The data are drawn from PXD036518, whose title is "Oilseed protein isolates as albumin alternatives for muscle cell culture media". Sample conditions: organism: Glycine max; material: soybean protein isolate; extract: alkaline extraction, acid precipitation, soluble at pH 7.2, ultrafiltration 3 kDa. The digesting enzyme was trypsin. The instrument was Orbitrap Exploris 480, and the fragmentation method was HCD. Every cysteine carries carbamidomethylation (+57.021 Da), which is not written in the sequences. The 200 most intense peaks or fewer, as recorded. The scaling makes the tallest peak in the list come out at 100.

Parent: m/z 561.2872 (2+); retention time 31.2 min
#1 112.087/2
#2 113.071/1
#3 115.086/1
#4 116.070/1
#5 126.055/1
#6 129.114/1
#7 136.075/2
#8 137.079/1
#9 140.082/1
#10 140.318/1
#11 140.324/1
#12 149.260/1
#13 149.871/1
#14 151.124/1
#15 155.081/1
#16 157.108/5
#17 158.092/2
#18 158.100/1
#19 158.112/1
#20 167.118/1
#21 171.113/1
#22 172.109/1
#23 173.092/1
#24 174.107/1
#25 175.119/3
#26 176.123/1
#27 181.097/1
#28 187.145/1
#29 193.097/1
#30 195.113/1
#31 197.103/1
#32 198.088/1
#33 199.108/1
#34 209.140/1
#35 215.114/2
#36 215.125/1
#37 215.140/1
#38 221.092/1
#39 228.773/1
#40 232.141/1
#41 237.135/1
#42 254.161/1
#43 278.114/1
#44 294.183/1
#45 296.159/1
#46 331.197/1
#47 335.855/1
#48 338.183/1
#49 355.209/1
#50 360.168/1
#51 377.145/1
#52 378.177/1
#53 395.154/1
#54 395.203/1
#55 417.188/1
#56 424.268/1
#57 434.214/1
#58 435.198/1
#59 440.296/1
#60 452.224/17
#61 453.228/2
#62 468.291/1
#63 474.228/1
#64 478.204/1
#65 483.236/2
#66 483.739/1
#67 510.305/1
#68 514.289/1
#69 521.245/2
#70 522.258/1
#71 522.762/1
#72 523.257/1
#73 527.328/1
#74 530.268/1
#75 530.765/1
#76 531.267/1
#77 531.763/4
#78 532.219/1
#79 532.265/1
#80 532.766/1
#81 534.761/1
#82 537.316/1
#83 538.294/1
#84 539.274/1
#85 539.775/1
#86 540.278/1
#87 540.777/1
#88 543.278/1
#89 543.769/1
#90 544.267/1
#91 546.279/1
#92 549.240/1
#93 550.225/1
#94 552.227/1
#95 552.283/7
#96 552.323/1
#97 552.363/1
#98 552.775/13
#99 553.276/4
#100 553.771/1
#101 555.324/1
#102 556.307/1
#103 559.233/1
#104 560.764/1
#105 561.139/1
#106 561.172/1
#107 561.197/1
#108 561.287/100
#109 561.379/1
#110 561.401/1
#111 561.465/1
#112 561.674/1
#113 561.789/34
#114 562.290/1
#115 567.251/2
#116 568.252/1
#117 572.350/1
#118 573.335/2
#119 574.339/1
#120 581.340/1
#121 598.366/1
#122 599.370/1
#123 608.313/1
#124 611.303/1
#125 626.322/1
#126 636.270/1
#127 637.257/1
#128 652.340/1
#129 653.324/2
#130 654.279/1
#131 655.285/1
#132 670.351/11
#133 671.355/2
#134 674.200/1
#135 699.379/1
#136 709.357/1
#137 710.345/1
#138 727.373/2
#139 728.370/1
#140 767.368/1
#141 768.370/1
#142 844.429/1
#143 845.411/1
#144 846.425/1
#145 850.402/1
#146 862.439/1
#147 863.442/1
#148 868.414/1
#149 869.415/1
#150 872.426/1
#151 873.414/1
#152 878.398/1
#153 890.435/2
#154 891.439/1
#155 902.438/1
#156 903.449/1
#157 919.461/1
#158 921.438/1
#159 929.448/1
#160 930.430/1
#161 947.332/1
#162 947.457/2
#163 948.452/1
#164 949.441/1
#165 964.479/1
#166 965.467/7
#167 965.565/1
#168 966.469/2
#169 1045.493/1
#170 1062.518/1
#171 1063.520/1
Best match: RPTISN(+0.98)GYGR
Confidence in the match: 0.99
Could also be: none close
Modified residues: deamidation on N6
Monoisotopic mass: 1120.5625 Da
Error: -2.4 ppm
Intensity explained: 75%
Backbone bonds with an ion: 9 of 9
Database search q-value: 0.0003
Measured neutral mass: 1120.560 Da
Marked peaks: immonium R-NH3 (112.087), a1 (129.114), immonium Y (136.075), immonium Y 13C (137.079), y1-H2O (157.108), y1-NH3 (158.092), y1-H2O 13C (158.112), internal PT-CO (171.113), y1 (175.119), y1 13C (176.123), internal PT-H2O (181.097), internal TI-CO (187.145), internal GY-CO (193.097), internal PT (199.108), y2-NH3 (215.114), internal TI (215.140), internal GY (221.092), y2 (232.141), b2-NH3 (237.135), b2 (254.161), internal GYG (278.114), b3-NH3 (338.183), b3 (355.209), y3-NH3 (378.177), y3 (395.203), y4-H2O (434.214), y4-NH3 (435.198), a4 (440.296), y4 (452.224), y4 13C (453.228), b4 (468.291), b9^2 (474.228), y9^2 (483.236), y9^2 13C (483.739), a5 (527.328), b5-H2O (537.316), b5-NH3 (538.294), y5-NH3 (550.225), precursor-H2O^2 (552.283), precursor-NH3^2 (552.775), precursor-NH3^2 13C (553.276), b5 (555.324), precursor^2 (561.287), y5 (567.251), y5 13C (568.252), y6-H2O (636.270), y6-NH3 (637.257), b6-H2O (652.340), b6-NH3 (653.324), y6 (654.279), y6 13C (655.285), b6 (670.351), b6 13C (671.355), a7 (699.379), b7-H2O (709.357), b7-NH3 (710.345), b7 (727.373), y7 (767.368), y7 13C (768.370), y8-H2O (850.402), a8 (862.439), a8 13C (863.442), y8 (868.414), y8 13C (869.415), b8-H2O (872.426), b8-NH3 (873.414), b8 (890.435), b8 13C (891.439), a9 (919.461), b9-H2O (929.448), b9-NH3 (930.430), b9 (947.457), y9 (965.467), y9 13C (966.469)